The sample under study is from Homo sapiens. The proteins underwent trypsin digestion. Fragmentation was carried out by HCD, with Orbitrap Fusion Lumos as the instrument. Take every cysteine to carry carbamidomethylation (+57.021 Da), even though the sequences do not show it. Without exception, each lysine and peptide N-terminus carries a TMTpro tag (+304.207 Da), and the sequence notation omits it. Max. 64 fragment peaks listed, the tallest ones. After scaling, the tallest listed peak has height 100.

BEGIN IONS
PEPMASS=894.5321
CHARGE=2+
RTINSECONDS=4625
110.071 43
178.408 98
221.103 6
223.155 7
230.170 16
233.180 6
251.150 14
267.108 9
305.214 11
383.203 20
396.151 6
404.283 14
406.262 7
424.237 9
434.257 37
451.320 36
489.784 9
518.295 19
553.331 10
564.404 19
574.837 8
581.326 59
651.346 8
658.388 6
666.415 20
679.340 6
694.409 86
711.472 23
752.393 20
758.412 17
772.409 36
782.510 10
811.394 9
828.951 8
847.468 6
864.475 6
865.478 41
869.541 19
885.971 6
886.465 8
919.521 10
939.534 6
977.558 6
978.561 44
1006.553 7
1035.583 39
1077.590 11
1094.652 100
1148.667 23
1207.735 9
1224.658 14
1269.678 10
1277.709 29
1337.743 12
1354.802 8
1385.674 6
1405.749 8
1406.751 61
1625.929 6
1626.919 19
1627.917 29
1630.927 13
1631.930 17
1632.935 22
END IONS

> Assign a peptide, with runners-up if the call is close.
1) EFLPQSAFLK: confident

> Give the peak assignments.
tag ion: 305.214
a1: 406.262
b1: 434.257
y1: 451.320
a2: 553.331
y2: 564.404
b2: 581.326
a3: 666.415
b3: 694.409
y3: 711.472
y4: 782.510
y5: 869.541
b5: 919.521
a6: 978.561
b6: 1006.553
b7: 1077.590
y7: 1094.652
y8: 1207.735
b8: 1224.658
b9: 1337.743
y9: 1354.802

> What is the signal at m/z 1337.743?
The peak at m/z 1337.743 comes from b9, that is, the first 9 residues (EFLPQSAFL), charge 1+.